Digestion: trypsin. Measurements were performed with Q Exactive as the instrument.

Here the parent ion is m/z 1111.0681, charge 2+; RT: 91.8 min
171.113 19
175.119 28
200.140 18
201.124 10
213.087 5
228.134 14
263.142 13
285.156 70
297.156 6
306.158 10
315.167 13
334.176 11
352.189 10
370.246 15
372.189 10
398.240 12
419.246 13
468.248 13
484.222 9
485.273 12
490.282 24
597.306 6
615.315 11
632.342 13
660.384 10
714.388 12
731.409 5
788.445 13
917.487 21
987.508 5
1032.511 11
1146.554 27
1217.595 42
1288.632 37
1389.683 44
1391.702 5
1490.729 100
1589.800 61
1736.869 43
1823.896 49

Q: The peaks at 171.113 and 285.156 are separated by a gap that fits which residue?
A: Between the peaks lies a gap of 114.043, matching asparagine (N), for which the residue mass is 114.043.

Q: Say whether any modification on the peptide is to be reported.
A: None to report.

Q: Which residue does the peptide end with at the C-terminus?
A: Arginine (R)

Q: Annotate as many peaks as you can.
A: 175.119 -> y1 +R, 306.158 -> y2 +M, 419.246 -> y3 +L, 490.282 -> y4 +A, 660.384 -> y6 +GL, 788.445 -> y7 +Q, 917.487 -> y8 +E, 1032.511 -> y9 +D, 1146.554 -> y10 +N, 1217.595 -> y11 +A, 1288.632 -> y12 +A, 1389.683 -> y13 +T, 1490.729 -> y14 +T, 1589.800 -> y15 +V, 1736.869 -> y16 +F, 1823.896 -> y17 +S, 171.113 -> b2 +GL, 285.156 -> b3 +N, 398.240 -> b4 +I, 485.273 -> b5 +S, 632.342 -> b6 +F, 731.409 -> b7 +V, 468.248 -> b5-NH3, 615.315 -> b6-NH3, 714.388 -> b7-NH3, 987.508 -> b10-NH3, 370.246 -> a4, 200.140 -> int LN-CO, 201.124 -> int IS, 228.134 -> int LN, 297.156 -> int NIS-H2O, 315.167 -> int NIS, 334.176 -> int SFV

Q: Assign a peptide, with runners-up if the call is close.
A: GLNISFVTTAANDEQGLALMR
Match confidence: very strong
Alternative assignments: none